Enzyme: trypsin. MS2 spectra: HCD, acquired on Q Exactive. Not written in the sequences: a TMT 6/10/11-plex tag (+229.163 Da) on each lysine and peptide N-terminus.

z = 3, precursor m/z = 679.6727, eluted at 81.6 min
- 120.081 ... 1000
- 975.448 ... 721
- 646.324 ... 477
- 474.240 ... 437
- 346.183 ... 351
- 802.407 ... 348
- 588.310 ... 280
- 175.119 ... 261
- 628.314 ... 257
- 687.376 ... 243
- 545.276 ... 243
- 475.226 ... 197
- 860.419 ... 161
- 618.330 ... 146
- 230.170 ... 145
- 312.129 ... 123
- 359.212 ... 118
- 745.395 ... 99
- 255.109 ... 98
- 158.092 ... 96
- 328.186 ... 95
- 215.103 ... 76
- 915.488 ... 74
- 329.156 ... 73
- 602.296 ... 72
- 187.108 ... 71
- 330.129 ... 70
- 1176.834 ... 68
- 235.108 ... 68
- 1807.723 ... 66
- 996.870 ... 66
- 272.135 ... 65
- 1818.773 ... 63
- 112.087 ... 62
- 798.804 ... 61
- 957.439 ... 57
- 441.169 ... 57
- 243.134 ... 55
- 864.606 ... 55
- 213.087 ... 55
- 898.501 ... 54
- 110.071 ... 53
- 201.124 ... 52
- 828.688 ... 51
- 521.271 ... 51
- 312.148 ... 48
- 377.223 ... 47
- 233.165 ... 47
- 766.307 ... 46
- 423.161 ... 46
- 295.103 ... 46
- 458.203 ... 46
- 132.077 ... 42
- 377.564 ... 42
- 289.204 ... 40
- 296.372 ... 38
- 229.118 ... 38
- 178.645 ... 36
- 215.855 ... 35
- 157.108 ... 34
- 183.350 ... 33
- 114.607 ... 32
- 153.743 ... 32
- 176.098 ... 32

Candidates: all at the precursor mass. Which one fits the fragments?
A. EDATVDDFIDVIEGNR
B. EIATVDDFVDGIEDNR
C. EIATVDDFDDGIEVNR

A, EDATVDDFIDVIEGNR. Per candidate, the matched b and y ions number 14 for A, 3 for B and 4 for C.

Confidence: 99%
Explained peaks: [(112.087, "R-NH3 immonium"), (120.081, "F immonium"), (157.108, "y1-H2O"), (158.092, "y1-NH3"), (175.119, "y1"), (187.108, "VD-CO internal"), (201.124, "TV internal"), (215.103, "VD internal"), (229.118, "ID internal"), (230.170, "whole tag"), (243.134, "IE internal"), (272.135, "y2-NH3"), (328.186, "IDV internal"), (329.156, "y3-NH3"), (330.129, "VDD internal"), (346.183, "y3"), (359.212, "b1"), (458.203, "y4-NH3"), (474.240, "b2"), (475.226, "y4"), (545.276, "b3"), (588.310, "y5"), (618.330, "a4"), (628.314, "b4-H2O"), (646.324, "b4"), (687.376, "y6"), (745.395, "b5"), (802.407, "y7"), (860.419, "b6"), (915.488, "y8"), (957.439, "b7-H2O"), (975.448, "b7")]